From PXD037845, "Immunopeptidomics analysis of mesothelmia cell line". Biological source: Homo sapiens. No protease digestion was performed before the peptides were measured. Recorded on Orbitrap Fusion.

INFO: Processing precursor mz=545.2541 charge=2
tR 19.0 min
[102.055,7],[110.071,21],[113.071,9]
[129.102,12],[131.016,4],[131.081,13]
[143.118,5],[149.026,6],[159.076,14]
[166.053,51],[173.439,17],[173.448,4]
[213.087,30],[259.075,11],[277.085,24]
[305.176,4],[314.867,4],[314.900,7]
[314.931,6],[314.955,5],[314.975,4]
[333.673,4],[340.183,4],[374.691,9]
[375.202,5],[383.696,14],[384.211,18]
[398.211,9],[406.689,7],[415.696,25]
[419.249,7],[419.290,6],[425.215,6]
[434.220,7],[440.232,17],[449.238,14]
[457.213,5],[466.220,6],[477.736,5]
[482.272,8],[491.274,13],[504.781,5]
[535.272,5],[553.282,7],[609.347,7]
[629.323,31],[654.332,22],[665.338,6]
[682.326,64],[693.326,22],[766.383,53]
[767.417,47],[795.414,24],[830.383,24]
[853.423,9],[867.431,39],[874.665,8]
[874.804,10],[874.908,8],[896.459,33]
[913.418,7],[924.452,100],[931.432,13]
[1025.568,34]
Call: ASTHREIEM[Oxidation]
Match probability: 99%
Mods: oxidation on M9; Chemical formula: C43H72N14O17S; Calculated mass: 1088.4921 Da; Error: +1.5 ppm; Matched intensity: 68%; Protein: Focal adhesion kinase 1 (PTK2, Q05397); Organism: Homo sapiens; Precursor neutral mass: 1088.494 Da
Peak labels: 102.055 [immonium E]; 110.071 [immonium H]; 131.081 [a2]; 159.076 [b2]; 166.053 [y1]; 277.085 [y2-18]; 383.696 [y6-64^2]; 398.211 [b7^2]; 406.689 [y6-18^2]; 415.696 [y6^2]; 434.220 [y7-64^2]; 457.213 [y7-18^2]; 466.220 [y7^2]; 535.272 [b5-18]; 553.282 [b5]; 629.323 [y5-64]; 654.332 [a6]; 682.326 [b6]; 693.326 [y5]; 766.383 [y6-64]; 767.417 [a7]; 795.414 [b7]; 830.383 [y6]; 867.431 [y7-64]; 896.459 [a8]; 913.418 [y7-18]; 924.452 [b8]; 931.432 [y7]